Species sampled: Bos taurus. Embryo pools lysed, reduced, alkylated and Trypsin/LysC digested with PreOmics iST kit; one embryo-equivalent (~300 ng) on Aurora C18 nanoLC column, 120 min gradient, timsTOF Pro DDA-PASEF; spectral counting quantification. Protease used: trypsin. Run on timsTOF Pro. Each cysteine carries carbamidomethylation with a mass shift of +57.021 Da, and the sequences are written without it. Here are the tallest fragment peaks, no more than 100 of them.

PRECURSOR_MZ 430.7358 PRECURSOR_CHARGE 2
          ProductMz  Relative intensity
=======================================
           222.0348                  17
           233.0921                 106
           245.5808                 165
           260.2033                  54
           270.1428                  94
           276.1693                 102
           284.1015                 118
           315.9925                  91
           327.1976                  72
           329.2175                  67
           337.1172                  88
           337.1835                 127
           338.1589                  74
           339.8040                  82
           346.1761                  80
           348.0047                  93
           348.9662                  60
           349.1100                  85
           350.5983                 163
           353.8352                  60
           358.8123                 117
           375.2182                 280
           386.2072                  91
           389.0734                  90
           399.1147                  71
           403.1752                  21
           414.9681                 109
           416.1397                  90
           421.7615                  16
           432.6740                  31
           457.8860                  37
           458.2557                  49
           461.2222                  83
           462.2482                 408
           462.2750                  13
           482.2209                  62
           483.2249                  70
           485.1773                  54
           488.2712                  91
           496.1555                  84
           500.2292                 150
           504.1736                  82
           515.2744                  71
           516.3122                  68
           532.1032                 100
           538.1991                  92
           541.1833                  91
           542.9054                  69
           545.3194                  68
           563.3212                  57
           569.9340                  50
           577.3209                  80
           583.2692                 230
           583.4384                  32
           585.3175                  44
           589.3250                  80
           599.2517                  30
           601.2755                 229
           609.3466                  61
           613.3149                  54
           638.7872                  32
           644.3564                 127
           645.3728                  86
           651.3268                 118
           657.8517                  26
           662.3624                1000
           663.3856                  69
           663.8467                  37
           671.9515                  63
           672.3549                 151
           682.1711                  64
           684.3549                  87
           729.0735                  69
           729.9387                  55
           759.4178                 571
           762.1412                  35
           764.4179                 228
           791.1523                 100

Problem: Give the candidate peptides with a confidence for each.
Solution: TPSISDLK (98%)

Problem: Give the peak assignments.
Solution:
  375.22 y3
  403.18 int SISD
  462.25 y4
  500.23 int PSISD
  583.27 b6-H2O
  601.28 b6
  613.31 int PSISDL
  644.36 y6-H2O
  662.36 y6
  759.42 y7

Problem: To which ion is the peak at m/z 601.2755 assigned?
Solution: m/z 601.2755 = b6; the first 6 residues (TPSISD), charge 1+.

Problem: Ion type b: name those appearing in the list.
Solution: b6.

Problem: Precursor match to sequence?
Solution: That is an error of -9.3 ppm, since the calculated m/z is 430.7398.